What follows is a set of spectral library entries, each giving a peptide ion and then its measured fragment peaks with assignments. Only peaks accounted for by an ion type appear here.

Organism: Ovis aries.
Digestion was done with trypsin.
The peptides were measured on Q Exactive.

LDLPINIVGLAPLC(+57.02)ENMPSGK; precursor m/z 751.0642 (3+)
171.112 / 10 (internal GL);
183.150 / 41 (internal LP-CO);
201.123 / 9 (a2+);
211.144 / 29 (internal LP);
228.134 / 9 (internal IN);
229.118 / 20 (b2+);
325.186 / 43 (internal PIN);
370.210 / 9 (y4-H2O+);
371.174 / 11 (internal PLC(+57.02));
388.219 / 80 (y4+);
404.125 / 8 (internal C(+57.02)EN);
438.269 / 28 (internal LPIN);
519.262 / 12 (y5+);
633.299 / 11 (y6+);
666.380 / 15 (b6+);
745.305 / 9 (y7-NH3+);
762.336 / 12 (y7+);
779.462 / 15 (b7+);
922.378 / 61 (y8+);
935.556 / 18 (b9+);
1035.447 / 19 (y9+);
1132.516 / 100 (y10+)
Reliability: 0.99